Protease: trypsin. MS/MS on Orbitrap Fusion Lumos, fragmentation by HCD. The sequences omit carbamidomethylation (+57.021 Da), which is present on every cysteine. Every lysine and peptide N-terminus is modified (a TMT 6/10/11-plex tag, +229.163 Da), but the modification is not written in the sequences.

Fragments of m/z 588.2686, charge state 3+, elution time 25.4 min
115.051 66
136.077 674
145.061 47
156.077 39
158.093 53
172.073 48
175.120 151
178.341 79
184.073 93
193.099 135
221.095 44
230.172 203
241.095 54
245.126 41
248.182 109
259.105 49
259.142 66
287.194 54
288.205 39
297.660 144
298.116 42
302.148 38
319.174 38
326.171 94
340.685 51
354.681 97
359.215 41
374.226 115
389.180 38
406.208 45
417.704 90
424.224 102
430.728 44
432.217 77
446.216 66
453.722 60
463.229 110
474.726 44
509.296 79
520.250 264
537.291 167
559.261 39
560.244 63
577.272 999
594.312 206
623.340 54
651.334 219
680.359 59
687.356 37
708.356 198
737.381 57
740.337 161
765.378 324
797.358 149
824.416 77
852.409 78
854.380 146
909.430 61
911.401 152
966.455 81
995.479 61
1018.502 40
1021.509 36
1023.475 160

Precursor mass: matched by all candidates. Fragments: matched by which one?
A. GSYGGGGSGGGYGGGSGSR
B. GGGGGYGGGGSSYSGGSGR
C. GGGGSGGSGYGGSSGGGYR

A = GSYGGGGSGGGYGGGSGSR. b and y ion matches: 21 for A, 4 for B and 6 for C.

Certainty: 0.99
Peak labels:
115.051 int(GG)
136.077 imm(Y)
145.061 int(GS)
158.093 y1-NH3
172.073 int(GGG)
175.120 y1
193.099 int(YG-CO)
221.095 int(YG)
230.172 whole tag
245.126 y2-NH3
259.105 int(GGGS)
287.194 b1
302.148 y3-NH3
319.174 y3
374.226 b2
389.180 y4-NH3
406.208 y4
463.229 y5
509.296 a3
520.250 y6
537.291 b3
559.261 y7-H2O
560.244 y7-NH3
577.272 y7
594.312 b4
623.340 a5
651.334 b5
680.359 a6
708.356 b6
737.381 a7
740.337 y8
765.378 b7
797.358 y9
824.416 a8
852.409 b8
854.380 y10
909.430 b9
911.401 y11
966.455 b10
995.479 a11
1023.475 b11